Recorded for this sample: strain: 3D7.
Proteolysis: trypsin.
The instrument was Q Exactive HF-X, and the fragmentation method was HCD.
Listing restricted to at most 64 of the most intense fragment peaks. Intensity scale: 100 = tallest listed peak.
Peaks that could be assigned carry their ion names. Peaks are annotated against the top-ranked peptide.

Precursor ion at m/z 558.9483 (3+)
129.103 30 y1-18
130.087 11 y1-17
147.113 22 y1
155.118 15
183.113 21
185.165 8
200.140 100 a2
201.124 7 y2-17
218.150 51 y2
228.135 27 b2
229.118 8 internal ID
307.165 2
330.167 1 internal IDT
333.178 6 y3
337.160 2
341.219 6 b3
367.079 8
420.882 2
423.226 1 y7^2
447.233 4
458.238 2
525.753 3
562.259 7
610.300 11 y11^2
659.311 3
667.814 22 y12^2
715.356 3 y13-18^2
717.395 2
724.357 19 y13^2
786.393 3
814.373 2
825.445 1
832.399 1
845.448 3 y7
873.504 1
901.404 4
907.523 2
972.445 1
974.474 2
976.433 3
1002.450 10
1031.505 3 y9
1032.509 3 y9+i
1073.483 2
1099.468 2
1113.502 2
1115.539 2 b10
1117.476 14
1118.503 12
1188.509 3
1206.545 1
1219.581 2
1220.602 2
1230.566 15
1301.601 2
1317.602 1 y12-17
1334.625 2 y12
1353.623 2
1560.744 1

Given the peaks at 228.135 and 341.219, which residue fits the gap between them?
The gap equals 113.084 and corresponds to leucine or isoleucine (L/I), which has a residue mass of 113.084.

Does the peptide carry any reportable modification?
No modifications to list.

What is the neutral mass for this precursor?
Take the m/z, subtract 1.00728, multiply what remains by 3, and you get 1673.823 Da.

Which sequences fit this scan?
NLIDTSGEERNIDAK
Certainty: 99%

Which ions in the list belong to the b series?
b2, b3 and b10.

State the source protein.
Clustered-asparagine-rich protein (P13824), residues 88 to 102.